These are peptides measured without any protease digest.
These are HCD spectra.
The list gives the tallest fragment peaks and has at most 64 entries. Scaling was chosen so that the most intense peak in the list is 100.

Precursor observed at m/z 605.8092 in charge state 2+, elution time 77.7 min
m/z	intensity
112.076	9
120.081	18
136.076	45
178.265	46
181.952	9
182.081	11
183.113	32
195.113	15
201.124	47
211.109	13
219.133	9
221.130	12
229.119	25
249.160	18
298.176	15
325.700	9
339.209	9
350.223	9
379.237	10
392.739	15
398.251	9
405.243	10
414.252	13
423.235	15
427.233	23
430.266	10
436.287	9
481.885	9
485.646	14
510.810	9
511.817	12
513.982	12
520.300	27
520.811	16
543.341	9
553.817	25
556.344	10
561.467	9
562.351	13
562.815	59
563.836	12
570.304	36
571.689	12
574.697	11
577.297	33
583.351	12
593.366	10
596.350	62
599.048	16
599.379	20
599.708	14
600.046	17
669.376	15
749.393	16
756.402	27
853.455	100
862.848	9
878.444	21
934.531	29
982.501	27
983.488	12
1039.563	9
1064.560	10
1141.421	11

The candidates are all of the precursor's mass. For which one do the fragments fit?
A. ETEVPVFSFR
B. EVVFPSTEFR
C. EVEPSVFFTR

C; EVEPSVFFTR.

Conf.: 0.99
Ion assignments:
ion	m/z
immonium F	120.081
a2+	201.124
b2-H2O+	211.109
b2+	229.119
y3+	423.235
y7++	427.233
y4+	570.304
y5+	669.376
y6+	756.402
y7+	853.455
y8+	982.501